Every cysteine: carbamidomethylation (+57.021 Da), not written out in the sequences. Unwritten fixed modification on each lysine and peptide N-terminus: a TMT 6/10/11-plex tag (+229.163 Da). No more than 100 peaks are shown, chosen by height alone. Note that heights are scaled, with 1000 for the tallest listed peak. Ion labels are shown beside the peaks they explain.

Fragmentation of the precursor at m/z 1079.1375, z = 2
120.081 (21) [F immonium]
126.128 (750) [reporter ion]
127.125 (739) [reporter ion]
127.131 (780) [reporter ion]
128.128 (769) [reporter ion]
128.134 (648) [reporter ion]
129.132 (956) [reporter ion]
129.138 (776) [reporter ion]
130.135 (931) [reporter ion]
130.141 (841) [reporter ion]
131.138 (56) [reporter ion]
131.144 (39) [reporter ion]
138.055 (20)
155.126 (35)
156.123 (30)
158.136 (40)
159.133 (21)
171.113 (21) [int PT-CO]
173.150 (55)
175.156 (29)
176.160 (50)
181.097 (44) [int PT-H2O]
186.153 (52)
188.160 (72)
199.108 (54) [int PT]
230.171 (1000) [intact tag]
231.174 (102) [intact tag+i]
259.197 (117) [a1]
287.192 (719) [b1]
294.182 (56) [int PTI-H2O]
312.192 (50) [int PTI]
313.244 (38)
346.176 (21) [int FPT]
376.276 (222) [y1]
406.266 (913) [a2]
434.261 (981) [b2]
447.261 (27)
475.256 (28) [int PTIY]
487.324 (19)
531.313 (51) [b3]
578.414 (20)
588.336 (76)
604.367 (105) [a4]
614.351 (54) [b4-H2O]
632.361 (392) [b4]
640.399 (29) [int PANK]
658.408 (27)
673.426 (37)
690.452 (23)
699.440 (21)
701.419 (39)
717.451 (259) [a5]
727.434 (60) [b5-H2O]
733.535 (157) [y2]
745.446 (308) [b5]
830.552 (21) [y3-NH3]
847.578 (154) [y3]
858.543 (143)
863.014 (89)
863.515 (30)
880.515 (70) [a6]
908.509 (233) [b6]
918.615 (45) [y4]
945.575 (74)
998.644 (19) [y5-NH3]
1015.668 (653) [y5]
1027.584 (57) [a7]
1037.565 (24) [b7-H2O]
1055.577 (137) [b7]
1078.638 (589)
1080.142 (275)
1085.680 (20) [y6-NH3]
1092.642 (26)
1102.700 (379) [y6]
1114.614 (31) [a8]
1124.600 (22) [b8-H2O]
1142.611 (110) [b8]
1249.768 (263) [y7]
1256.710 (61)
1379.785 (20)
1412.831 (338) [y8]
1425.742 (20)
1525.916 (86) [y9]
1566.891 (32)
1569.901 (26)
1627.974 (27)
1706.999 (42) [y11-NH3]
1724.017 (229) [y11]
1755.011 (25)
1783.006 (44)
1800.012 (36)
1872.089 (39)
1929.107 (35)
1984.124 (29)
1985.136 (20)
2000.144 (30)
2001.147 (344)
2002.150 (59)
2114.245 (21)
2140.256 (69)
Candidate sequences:
1. GFPTIYFSPANKK - almost certain
PTMs: only the fixed ones
Chemical formula: C95[13C]12H164N19[15N]3O24
Theoretical neutral mass: 2156.2602 Da
Precursor mass error: +0.1 ppm
Bond coverage: 12 of 12
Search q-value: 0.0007
Measured neutral mass: 2156.260 Da
Residues whose order the peaks leave open: none

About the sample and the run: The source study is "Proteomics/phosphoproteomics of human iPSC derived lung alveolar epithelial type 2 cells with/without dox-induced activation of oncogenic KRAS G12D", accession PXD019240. The sample comes from Homo sapiens. Recorded for this sample: strain: iPSC line with NKX2-1 GFP and SFTPC tdTomato reporters; material: iPSC-derived alveolar epithelial type 2 cells; genotype: doxycycline-inducible KRAS G12D in AAVS1; extract: whole proteome; tmt mix: doxycycline vs vehicle. The protease here was trypsin. Acquired on Q Exactive HF-X. Charge deconvolution was applied to those fragments whose charge was readable.